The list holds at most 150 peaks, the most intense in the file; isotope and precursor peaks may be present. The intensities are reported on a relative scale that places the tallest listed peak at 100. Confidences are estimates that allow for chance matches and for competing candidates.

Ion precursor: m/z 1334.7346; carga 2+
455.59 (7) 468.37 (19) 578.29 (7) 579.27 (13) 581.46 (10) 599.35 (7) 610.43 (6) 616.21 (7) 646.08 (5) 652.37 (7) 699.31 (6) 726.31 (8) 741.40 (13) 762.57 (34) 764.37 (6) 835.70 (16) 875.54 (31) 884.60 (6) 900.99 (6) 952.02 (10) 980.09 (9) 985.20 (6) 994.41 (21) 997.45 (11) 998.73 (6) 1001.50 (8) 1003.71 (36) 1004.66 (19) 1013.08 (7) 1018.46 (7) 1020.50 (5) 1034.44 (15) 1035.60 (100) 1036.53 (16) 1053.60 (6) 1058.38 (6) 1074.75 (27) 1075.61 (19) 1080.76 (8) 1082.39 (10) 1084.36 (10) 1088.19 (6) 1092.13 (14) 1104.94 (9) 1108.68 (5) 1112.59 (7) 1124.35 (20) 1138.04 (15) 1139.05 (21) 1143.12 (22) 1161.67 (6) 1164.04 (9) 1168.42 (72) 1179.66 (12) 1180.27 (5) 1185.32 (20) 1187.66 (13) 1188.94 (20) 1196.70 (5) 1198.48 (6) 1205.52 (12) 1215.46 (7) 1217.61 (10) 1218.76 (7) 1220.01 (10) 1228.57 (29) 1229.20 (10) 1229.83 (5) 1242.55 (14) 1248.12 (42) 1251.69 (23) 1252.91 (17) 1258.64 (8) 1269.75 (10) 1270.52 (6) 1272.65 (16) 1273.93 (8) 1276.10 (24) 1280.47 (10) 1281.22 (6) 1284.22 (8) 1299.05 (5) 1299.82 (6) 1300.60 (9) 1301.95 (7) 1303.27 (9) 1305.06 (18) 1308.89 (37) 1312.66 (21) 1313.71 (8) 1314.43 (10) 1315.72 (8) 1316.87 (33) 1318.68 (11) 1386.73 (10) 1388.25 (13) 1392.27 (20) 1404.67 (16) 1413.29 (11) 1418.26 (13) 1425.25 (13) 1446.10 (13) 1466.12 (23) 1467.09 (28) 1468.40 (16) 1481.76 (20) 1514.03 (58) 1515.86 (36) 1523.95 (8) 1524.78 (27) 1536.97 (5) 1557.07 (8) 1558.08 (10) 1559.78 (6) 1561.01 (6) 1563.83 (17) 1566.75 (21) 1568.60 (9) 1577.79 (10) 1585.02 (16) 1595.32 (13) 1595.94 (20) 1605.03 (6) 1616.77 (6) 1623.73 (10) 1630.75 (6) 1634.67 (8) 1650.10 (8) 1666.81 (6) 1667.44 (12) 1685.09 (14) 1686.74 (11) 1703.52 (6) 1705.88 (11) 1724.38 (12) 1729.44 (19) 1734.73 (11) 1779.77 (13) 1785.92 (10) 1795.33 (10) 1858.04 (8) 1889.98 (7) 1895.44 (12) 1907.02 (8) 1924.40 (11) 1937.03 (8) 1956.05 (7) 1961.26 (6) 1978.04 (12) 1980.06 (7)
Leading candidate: VLSWIPSNSQQLQLAGALAIANFAR
Match confidence: 0.99
Other contenders: none in contention
Mods: none | Precursor error: +1.9 ppm | Matched intensity: 21% | Bond coverage: 12 of 24 | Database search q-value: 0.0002 | Protein match: Rap1 GTPase-GDP dissociation stimulator 1 (Rap1gds1, A0A0G2K1D2) | Residues: 321-345 | Taxon: Rattus norvegicus | Measured neutral mass: 2667.455 Da | Stretches of unproven order: V1-S3, W4-I5, P6-S9, Q11-L12, G16-A17, A21-R25
Peak assignments: 578.29 -> y_5, 762.57 -> y_7, 875.54 -> y_8, 1003.71 -> y_10, 1074.75 -> y_11, 1187.66 -> y_12, 1315.72 -> y_13, 1557.07 -> y_15, 1685.09 -> y_16, 1035.60 -> y_20++, 1185.32 -> y_22++, 599.35 -> b_5, 1112.59 -> b_10, 1481.76 -> b_13, 1907.02 -> b_18, 1978.04 -> b_19, 1956.05 -> y_19-NH3, 468.37 -> b_4-H2O, 581.46 -> b_5-H2O, 1889.98 -> b_18-NH3, 1961.26 -> b_19-NH3, 1004.66 -> y_10 iso1, 1075.61 -> y_11 iso1

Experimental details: Sample from Rattus norvegicus. Proteolysis: trypsin. For these measurements the instrument was LTQ Orbitrap Velos. Fragments were measured at unit resolution, so match them within 0.5 m/z.